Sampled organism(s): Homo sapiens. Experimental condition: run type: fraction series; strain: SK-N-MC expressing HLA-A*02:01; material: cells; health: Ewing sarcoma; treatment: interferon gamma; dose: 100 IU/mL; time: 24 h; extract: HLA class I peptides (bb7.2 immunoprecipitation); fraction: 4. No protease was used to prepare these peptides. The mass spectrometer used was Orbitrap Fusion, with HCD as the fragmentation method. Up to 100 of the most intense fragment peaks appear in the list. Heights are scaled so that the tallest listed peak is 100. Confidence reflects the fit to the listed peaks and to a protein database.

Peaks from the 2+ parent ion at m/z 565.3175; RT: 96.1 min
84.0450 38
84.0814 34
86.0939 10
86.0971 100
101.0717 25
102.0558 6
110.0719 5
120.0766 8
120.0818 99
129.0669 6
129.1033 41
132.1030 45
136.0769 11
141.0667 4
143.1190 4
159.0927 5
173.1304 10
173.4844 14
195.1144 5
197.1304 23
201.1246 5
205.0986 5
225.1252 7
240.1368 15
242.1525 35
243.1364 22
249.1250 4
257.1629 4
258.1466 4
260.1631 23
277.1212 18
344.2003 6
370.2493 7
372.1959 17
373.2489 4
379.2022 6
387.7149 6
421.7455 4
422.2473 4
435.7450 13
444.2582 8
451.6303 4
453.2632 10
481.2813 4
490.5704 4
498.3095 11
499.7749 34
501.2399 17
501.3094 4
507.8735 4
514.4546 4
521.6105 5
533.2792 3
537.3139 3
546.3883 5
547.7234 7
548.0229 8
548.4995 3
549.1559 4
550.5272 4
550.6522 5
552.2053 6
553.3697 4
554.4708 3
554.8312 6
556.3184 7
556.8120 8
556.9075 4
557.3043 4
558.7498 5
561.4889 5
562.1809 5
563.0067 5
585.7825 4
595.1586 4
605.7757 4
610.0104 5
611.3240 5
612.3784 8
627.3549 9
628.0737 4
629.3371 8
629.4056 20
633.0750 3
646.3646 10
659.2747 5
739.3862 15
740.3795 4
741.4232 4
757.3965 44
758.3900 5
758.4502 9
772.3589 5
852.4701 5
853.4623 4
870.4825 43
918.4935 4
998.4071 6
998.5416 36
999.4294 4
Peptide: [Gln->pyro-Glu]-QLFEKQLQL, 99%
PTMs: cyclisation to pyroglutamate on the N-terminus; Error: +2.2 ppm; Backbone bonds with an ion: 7 of 8; Protein match: Tyrosine-protein phosphatase non-receptor type 12 (PTPN12, Q05209); Position in protein: 292-300; Species: Homo sapiens; Observed mass: 1128.620 Da
Fragment ions:
86.0971 imm L/I
120.0818 imm F
132.1030 y1
757.3965 b6
870.4825 b7
84.0450 a1
998.5416 b8
242.1525 y2-H2O
499.7749 b8(2+)
84.0814 imm K-NH3
101.0717 imm Q
197.1304 a2
260.1631 y2
243.1364 y2-NH3
629.4056 y5
277.1212 FE internal
501.2399 b4
372.1959 b3
739.3862 b6-H2O
240.1368 EK-H2O internal
435.7450 b7(2+)
498.3095 KQLQ internal
453.2632 y7(2+)
758.4502 y6
444.2582 y7-H2O(2+)
629.3371 b5
556.8120 prec-NH3(2+)
612.3784 y5-NH3
370.2493 KQL internal
225.1252 b2
556.3184 prec-H2O(2+)
379.2022 b6(2+)
344.2003 a3
102.0558 imm E
611.3240 b5-H2O
852.4701 b7-H2O
373.2489 y3
853.4623 b7-NH3
741.4232 y6-NH3
249.1250 FE-CO internal
258.1466 EK internal
257.1629 KQ internal
501.3094 y4
533.2792 FEKQ internal